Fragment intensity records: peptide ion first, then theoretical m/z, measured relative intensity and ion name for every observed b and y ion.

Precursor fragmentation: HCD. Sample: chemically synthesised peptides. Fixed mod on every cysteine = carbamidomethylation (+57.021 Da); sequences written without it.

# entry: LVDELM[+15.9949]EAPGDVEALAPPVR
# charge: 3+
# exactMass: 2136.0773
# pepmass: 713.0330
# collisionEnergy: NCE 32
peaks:
* 175.119 ... 121 = y1
* 186.124 ... 8 = y3(2+)
* 213.160 ... 31 = b2
* 234.650 ... 175 = y4(2+)
* 270.169 ... 9 = y5(2+)
* 274.187 ... 16 = y2
* 328.187 ... 31 = b3
* 362.229 ... 6 = y7(2+)
* 371.240 ... 121 = y3
* 457.229 ... 38 = b4
* 468.293 ... 999 = y4
* 539.330 ... 553 = y5
* 610.835 ... 20 = y12(2+)
* 646.354 ... 5 = y13(2+)
* 652.414 ... 284 = y6
* 717.349 ... 30 = b6
* 723.451 ... 255 = y7
* 784.393 ... 3 = y15(2+)
* 846.391 ... 103 = b7
* 852.494 ... 171 = y8
* 905.456 ... 5 = y17(2+)
* 917.428 ... 359 = b8
* 951.562 ... 43 = y9
* 1012.504 ... 2 = y19(2+)
* 1014.481 ... 7 = b9
* 1066.589 ... 12 = y10
* 1071.503 ... 7 = b10
* 1123.611 ... 11 = y11
* 1186.530 ... 106 = b11
* 1220.663 ... 30 = y12
* 1285.598 ... 10 = b12
* 1414.641 ... 4 = b13
* 1485.678 ... 15 = b14
* 1598.762 ... 3 = b15

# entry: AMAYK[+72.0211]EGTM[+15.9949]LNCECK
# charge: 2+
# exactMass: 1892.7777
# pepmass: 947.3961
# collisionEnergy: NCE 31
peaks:
* 147.113 ... 408 = y1
* 203.085 ... 968 = b2
* 274.122 ... 999 = b3
* 437.185 ... 120 = b4
* 710.260 ... 333 = y5
* 729.307 ... 21 = y11(2+)
* 794.328 ... 43 = b13(2+)
* 1071.448 ... 85 = b9

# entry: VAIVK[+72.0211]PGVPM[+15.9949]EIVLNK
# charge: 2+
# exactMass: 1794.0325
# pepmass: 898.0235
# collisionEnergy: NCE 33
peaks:
* 147.113 ... 59 = y1
* 171.113 ... 202 = b2
* 261.156 ... 84 = y2
* 284.197 ... 624 = b3
* 374.240 ... 81 = y3
* 383.265 ... 196 = b4
* 473.308 ... 75 = y4
* 480.265 ... 37 = y8(2+)
* 583.381 ... 104 = b5
* 586.392 ... 56 = y5
* 606.836 ... 91 = y11(2+)
* 706.895 ... 57 = y12(2+)
* 715.435 ... 25 = y6
* 737.456 ... 9 = b7
* 836.524 ... 18 = b8
* 959.523 ... 414 = y8
* 1058.591 ... 21 = y9
* 1115.613 ... 50 = y10
* 1212.666 ... 999 = y11
* 1412.782 ... 77 = y12
* 1511.850 ... 20 = y13

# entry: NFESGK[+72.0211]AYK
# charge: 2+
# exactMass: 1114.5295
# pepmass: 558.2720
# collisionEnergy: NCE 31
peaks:
* 147.113 ... 278 = y1
* 262.119 ... 246 = b2
* 310.176 ... 255 = y2
* 381.213 ... 213 = y3
* 391.161 ... 296 = b3
* 581.329 ... 85 = y4
* 638.351 ... 245 = y5
* 725.383 ... 903 = y6
* 735.331 ... 12 = b6
* 854.425 ... 999 = y7
* 969.431 ... 22 = b8
* 1001.494 ... 71 = y8

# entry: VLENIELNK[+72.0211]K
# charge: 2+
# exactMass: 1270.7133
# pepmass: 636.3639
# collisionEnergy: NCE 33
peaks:
* 147.113 ... 99 = y1
* 213.160 ... 719 = b2
* 342.202 ... 108 = b3
* 347.229 ... 385 = y2
* 456.245 ... 175 = b4
* 461.272 ... 525 = y3
* 530.288 ... 15 = y8(2+)
* 569.329 ... 67 = b5
* 574.356 ... 596 = y4
* 698.372 ... 15 = b6
* 703.398 ... 927 = y5
* 816.483 ... 385 = y6
* 930.525 ... 645 = y7
* 1059.568 ... 999 = y8
* 1172.652 ... 163 = y9

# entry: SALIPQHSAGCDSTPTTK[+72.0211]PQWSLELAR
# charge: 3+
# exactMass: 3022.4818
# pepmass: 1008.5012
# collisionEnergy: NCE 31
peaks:
* 159.076 ... 149 = b2
* 175.119 ... 352 = y1
* 246.156 ... 107 = y2
* 272.160 ... 739 = b3
* 359.240 ... 46 = y3
* 374.211 ... 22 = b7(2+)
* 385.245 ... 150 = b4
* 453.246 ... 10 = b9(2+)
* 488.283 ... 127 = y4
* 550.298 ... 171 = y9(2+)
* 601.367 ... 44 = y5
* 610.356 ... 10 = b6
* 650.356 ... 66 = y10(2+)
* 688.399 ... 128 = y6
* 747.415 ... 39 = b7
* 751.404 ... 5 = y12(2+)
* 799.930 ... 214 = y13(2+)
* 812.375 ... 15 = b16(2+)
* 850.454 ... 97 = y14(2+)
* 874.478 ... 184 = y7
* 893.970 ... 23 = y15(2+)
* 905.484 ... 17 = b9
* 962.505 ... 43 = b10
* 1002.537 ... 15 = y8
* 1099.589 ... 999 = y9
* 1139.044 ... 12 = y20(2+)
* 1212.068 ... 35 = b22(2+)
* 1299.706 ... 116 = y10
* 1324.595 ... 45 = b13
* 1333.132 ... 17 = b24(2+)
* 1425.192 ... 21 = b26(2+)
* 1433.214 ... 3 = y25(2+)
* 1501.801 ... 12 = y12
* 1598.854 ... 69 = y13
* 1786.933 ... 19 = y15

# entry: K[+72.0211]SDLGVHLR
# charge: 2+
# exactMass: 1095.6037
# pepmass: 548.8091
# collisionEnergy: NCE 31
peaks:
* 175.119 ... 999 = y1
* 288.155 ... 125 = b2
* 288.203 ... 695 = y2
* 425.262 ... 197 = y3
* 524.330 ... 33 = y4
* 581.352 ... 145 = y5
* 694.436 ... 94 = y6
* 809.463 ... 100 = y7
* 896.495 ... 95 = y8
* 922.499 ... 9 = b8

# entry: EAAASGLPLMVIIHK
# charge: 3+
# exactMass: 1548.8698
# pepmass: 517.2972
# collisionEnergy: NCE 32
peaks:
* 147.113 ... 137 = y1
* 201.087 ... 127 = b2
* 255.674 ... 23 = y4(2+)
* 272.124 ... 20 = b3
* 284.172 ... 281 = y2
* 305.208 ... 37 = y5(2+)
* 343.161 ... 6 = b4
* 370.728 ... 43 = y6(2+)
* 397.256 ... 161 = y3
* 427.270 ... 15 = y7(2+)
* 475.796 ... 999 = y8(2+)
* 487.215 ... 18 = b6
* 510.340 ... 183 = y4
* 532.338 ... 80 = y9(2+)
* 560.849 ... 45 = y10(2+)
* 600.299 ... 115 = b7
* 604.365 ... 91 = y11(2+)
* 609.408 ... 185 = y5
* 639.884 ... 15 = y12(2+)
* 675.402 ... 9 = y13(2+)
* 697.352 ... 8 = b8
* 740.449 ... 366 = y6
* 810.436 ... 9 = b9
* 853.533 ... 89 = y7
* 941.476 ... 7 = b10
* 950.586 ... 570 = y8
* 1120.691 ... 31 = y10
* 1207.723 ... 12 = y11

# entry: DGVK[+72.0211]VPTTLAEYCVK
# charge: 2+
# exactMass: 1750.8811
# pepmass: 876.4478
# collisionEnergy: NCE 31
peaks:
* 147.113 ... 120 = y1
* 173.056 ... 100 = b2
* 246.181 ... 37 = y2
* 272.124 ... 343 = b3
* 385.208 ... 14 = b7(2+)
* 406.212 ... 6 = y3
* 472.240 ... 999 = b4
* 571.309 ... 195 = b5
* 769.355 ... 11 = y6
* 870.457 ... 41 = b8
* 983.487 ... 34 = y8
* 983.541 ... 4 = b9

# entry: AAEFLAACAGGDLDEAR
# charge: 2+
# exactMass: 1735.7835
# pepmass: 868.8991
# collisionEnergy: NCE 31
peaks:
* 143.081 ... 571 = b2
* 175.119 ... 801 = y1
* 246.156 ... 297 = y2
* 272.124 ... 591 = b3
* 375.199 ... 140 = y3
* 419.193 ... 678 = b4
* 490.226 ... 332 = y4
* 532.277 ... 306 = b5
* 567.746 ... 99 = y11(2+)
* 603.310 ... 300 = y5
* 603.314 ... 300 = b6
* 659.806 ... 60 = y13(2+)
* 674.351 ... 95 = b7
* 718.337 ... 90 = y6
* 775.358 ... 45 = y7
* 832.380 ... 412 = y8
* 833.380 ... 62 = y16(2+)
* 834.381 ... 13 = b8
* 903.417 ... 738 = y9
* 962.440 ... 40 = b10
* 1063.447 ... 999 = y10
* 1134.484 ... 760 = y11
* 1134.488 ... 760 = b12
* 1205.521 ... 593 = y12
* 1318.606 ... 353 = y13